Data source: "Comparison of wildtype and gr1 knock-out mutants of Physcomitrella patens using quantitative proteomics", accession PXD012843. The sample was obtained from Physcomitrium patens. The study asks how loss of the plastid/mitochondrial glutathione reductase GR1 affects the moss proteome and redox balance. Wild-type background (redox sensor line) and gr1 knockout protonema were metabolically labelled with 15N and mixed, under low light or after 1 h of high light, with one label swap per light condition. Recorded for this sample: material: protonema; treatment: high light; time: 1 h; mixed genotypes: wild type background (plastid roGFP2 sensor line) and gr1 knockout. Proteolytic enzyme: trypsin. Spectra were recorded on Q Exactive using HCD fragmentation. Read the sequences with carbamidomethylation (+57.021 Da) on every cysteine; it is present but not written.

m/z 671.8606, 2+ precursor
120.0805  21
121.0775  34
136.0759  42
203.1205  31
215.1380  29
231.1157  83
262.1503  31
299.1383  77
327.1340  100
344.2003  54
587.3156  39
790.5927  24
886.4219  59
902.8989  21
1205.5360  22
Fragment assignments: 203.12 [a2], 231.12 [b2], 262.15 [y2], 344.20 [b3], 587.32 [y5], 886.42 [y8]
Proposed sequence: VMLLPSDPLDSR (very likely)
Error: +7.7 ppm
Cleavages seen: 5 of 11
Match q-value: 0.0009
Source protein: Prokaryotic-type class I peptide chain release factors domain-containing protein (LOC112284259, A0A2K1K9P4)
Protein's organism: Physcomitrium patens
Precursor neutral mass: 1341.707 Da
Order not fixed by the main ion series: V1-M2, P5-D7, P8-D10, S11-R12